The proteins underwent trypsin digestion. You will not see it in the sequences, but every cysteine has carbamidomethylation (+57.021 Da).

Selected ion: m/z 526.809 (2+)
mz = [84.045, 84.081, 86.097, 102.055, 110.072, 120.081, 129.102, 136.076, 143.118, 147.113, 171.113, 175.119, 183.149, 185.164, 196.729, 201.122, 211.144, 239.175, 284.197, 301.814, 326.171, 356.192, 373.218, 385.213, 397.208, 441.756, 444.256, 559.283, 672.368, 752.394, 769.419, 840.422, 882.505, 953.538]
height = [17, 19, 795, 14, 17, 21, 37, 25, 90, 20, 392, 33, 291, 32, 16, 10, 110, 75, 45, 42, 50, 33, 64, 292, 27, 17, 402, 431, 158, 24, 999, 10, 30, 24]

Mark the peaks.
175.12: y1+ +R | 373.22: y3+ +PT | 444.26: y4+ +A | 559.28: y5+ +D | 672.37: y6+ +I | 769.42: y7+ +P | 385.21: y7++ | 882.51: y8+ +I | 441.76: y8++ | 953.54: y9+ +A | 171.11: b2+ +VA | 284.20: b3+ +I | 356.19: y3-NH3+ | 752.39: y7-NH3+ | 143.12: a2+ | 183.15: IP-CO internal | 211.14: IP internal | 326.17: PID internal | 397.21: PIDA internal | 86.10: Imm-L/I

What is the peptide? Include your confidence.
VAIPIDAPTR
Reliability: very high, 99%
Lower-ranked matches: -

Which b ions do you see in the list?
b2 and b3.